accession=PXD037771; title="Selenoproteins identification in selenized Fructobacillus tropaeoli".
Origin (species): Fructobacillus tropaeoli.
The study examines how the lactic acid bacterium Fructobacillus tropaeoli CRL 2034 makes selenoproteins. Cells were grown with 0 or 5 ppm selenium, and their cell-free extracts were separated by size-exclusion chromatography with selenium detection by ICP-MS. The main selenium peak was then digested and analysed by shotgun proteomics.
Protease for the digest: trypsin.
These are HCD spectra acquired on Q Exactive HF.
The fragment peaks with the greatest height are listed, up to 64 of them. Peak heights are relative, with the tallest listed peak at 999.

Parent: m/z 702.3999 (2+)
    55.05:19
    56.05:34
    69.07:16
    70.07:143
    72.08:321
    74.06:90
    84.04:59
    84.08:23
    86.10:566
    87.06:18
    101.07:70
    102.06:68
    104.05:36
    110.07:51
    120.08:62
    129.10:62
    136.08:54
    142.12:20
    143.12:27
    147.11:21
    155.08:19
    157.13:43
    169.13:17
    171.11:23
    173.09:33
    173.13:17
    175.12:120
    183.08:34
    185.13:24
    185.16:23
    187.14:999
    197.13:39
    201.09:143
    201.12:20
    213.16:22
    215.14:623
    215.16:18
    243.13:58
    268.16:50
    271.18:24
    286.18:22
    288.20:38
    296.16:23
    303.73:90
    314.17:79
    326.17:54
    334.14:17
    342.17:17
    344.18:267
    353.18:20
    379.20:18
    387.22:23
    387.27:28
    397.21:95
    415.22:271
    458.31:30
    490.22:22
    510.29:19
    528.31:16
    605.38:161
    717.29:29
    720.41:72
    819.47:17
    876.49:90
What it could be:
1) TLEAIGVDFAVIR [99%]
Mods: none | Theoretical neutral mass: 1402.7820 Da | Matched intensity: 84% | Backbone bonds with an ion: 11 of 12 | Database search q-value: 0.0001 | Observed mass: 1402.785 Da | Order taken from the database: T1-L2
Annotation: 72.08 -> imm. V, 74.06 -> a(1), 84.04 -> imm. E-H2O, 86.10 -> imm. L/I, 102.06 -> imm. E, 120.08 -> imm. F, 143.12 -> internal IG-CO, 157.13 -> internal AI-CO, 171.11 -> internal IG, 173.09 -> internal EA-CO, 175.12 -> y(1), 183.08 -> internal EA-H2O, 185.13 -> internal AI, 185.16 -> internal VI-CO, 187.14 -> a(2), 197.13 -> b(2)-H2O, 201.09 -> internal EA, 213.16 -> internal VI, 215.14 -> b(2), 243.13 -> internal LE, 271.18 -> y(2)-NH3, 288.20 -> y(2), 296.16 -> internal LEA-H2O, 314.17 -> internal LEA, 326.17 -> b(3)-H2O, 334.14 -> internal DFA, 344.18 -> b(3), 387.22 -> a(4), 387.27 -> y(3), 397.21 -> b(4)-H2O, 415.22 -> b(4), 458.31 -> y(4), 510.29 -> b(5)-H2O, 528.31 -> b(5), 605.38 -> y(5), 720.41 -> y(6), 819.47 -> y(7), 876.49 -> y(8)